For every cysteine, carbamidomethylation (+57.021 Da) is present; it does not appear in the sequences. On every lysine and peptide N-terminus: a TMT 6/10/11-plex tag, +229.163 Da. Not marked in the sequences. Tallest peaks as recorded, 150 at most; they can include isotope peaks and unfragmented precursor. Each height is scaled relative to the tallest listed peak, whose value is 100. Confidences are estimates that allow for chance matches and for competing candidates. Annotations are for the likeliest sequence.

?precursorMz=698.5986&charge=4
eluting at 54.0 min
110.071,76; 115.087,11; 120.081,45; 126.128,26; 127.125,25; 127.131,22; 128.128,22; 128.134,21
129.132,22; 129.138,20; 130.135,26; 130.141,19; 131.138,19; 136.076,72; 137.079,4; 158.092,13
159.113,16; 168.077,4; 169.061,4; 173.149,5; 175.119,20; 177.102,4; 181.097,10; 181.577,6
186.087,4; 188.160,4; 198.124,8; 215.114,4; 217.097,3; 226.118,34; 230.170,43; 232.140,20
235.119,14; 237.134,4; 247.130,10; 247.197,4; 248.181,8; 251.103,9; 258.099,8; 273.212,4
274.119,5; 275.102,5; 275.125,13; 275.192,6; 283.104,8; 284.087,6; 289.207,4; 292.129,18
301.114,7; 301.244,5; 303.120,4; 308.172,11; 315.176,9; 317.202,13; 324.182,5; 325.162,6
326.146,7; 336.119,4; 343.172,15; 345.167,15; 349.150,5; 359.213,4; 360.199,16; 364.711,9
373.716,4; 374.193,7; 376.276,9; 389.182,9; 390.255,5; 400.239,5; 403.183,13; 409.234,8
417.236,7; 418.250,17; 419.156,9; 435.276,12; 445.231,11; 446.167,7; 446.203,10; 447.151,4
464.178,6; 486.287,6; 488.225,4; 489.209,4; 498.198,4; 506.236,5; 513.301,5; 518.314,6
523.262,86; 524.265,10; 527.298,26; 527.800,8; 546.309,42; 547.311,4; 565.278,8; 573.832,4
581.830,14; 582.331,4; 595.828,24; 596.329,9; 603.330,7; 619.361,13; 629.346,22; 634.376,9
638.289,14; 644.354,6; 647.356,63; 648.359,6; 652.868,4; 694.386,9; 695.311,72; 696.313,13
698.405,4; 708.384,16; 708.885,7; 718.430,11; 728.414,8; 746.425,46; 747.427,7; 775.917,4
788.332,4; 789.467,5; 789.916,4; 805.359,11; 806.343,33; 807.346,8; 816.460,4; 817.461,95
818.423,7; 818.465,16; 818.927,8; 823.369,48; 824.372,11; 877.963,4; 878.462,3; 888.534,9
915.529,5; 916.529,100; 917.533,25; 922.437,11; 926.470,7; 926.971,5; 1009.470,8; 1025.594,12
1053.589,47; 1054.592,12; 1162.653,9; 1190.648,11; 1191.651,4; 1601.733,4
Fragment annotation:
110.071,H immonium
120.081,F immonium
126.128,tag reporter
127.125,tag reporter
127.131,tag reporter
128.128,tag reporter
128.134,tag reporter
129.132,tag reporter
129.138,tag reporter
130.135,tag reporter
130.141,tag reporter
131.138,tag reporter
136.076,Y immonium
137.079,Y immonium M+1
158.092,y1-NH3+
175.119,y1+
186.087,QG internal
198.124,PQ-CO internal
215.114,y2-NH3+
226.118,PQ internal
230.170,intact tag
232.140,y2+
235.119,HP internal
237.134,VH internal
247.130,HH-CO internal
275.125,HH internal
289.207,a1+
292.129,QY internal
301.114,QGD internal
308.172,AVH internal
317.202,b1+
336.119,GDY internal
343.172,y3-NH3+
349.150,QYG internal
360.199,y3+
374.193,VHH internal
389.182,PQY internal
390.255,a2+
400.239,b2-H2O+
403.183,y7-H2O++
418.250,b2+
445.231,AVHH internal
446.203,PQYG internal
464.178,QGDY internal
506.236,y4-NH3+
518.314,a3+
523.262,y4+
524.265,y4+ M+1
527.298,b8++
527.800,b8++ M+1
546.309,b3+
547.311,b3+ M+1
595.828,b9++
596.329,b9++ M+1
619.361,a4+
629.346,b4-H2O+
638.289,y5+
644.354,b10++
647.356,b4+
648.359,b4+ M+1
695.311,y6+
696.313,y6+ M+1
708.384,b11++
708.885,b11++ M+1
718.430,a5+
728.414,b5-H2O+
746.425,b5+
747.427,b5+ M+1
789.467,a6+
789.916,b12++
805.359,y7-H2O+
806.343,y7-NH3+
807.346,y7-NH3+ M+1
817.461,b6+
818.423,b13++
818.465,b6+ M+1
818.927,b13++ M+1
823.369,y7+
824.372,y7+ M+1
888.534,a7+
916.529,b7+
917.533,b7+ M+1
922.437,y8+
926.470,b15-H2O++
926.971,b15-H2O++ M+1
1009.470,y9+
1025.594,a8+
1053.589,b8+
1054.592,b8+ M+1
1162.653,a9+
1190.648,b9+
1191.651,b9+ M+1
1601.733,y14+
Call: STQTVAVHHPQYGFSVQGDYQGR
P(correct): 99%
Not ruled out: none found
Theoretical neutral mass: 2790.3677 Da | Bonds covered: 22 of 22 | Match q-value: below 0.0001 | Source protein: Nectin-3 (Nectin3, Q9JLB9) | Residues: 98-120 | Protein's organism: Mus musculus

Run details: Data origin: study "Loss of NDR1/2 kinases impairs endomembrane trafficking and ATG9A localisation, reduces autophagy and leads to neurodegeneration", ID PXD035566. Derived from Mus musculus. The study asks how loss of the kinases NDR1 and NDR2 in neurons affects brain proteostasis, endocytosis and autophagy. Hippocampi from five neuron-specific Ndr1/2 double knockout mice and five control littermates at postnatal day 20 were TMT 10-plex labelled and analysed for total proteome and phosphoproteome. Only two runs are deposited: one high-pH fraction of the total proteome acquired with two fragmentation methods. Conditions of this sample: strain: C57BL/6J background; material: hippocampus; time: postnatal day 20; extract: total proteome (phospho-enrichment flow-through), high-pH reversed-phase fraction; tmt mix: 5 control and 5 Ndr1/2 double knockout hippocampi; fraction: high-pH fraction 4. Cleavage enzyme: trypsin. Recorded with HCD fragmentation (instrument: Orbitrap Eclipse).